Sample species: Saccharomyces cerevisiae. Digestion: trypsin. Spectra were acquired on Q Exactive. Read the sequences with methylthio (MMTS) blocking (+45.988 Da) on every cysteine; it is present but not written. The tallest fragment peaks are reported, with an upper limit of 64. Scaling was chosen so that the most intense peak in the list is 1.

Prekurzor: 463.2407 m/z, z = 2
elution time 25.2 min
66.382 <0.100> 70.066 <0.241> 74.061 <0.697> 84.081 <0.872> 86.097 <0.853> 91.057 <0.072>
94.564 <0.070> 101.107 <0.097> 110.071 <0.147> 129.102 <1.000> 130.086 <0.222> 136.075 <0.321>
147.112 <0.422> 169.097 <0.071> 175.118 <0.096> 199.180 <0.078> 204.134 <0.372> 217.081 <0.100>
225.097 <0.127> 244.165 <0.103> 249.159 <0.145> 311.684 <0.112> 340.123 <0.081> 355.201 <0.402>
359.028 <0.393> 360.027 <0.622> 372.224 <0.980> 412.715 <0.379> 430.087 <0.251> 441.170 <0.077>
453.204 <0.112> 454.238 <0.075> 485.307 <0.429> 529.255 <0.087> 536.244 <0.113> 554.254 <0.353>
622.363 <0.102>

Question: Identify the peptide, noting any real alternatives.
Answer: TN[Deamidated]SHLPAGK
Chance of being right: 99%
Runners-up: none

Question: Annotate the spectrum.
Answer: 70.066 [imm(P)], 74.061 [a1], 84.081 [imm(K-17)], 86.097 [imm(L/I)], 101.107 [imm(K)], 110.071 [imm(H)], 129.102 [y1-18], 130.086 [y1-17], 147.112 [y1], 169.097 [int PA], 204.134 [y2], 217.081 [b2], 225.097 [int SH], 311.684 [y6(2+)], 340.123 [int N[Deamidated]SH], 355.201 [y7(2+)], 372.224 [y4], 412.715 [y8(2+)], 441.170 [b4], 453.204 [int N[Deamidated]SHL], 454.238 [precursor-18(2+)], 485.307 [y5], 536.244 [b5-18], 554.254 [b5], 622.363 [y6]

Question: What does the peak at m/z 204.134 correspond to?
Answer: Assignment for m/z 204.134: y2, i.e. the last 2 residues (GK), charge 1+.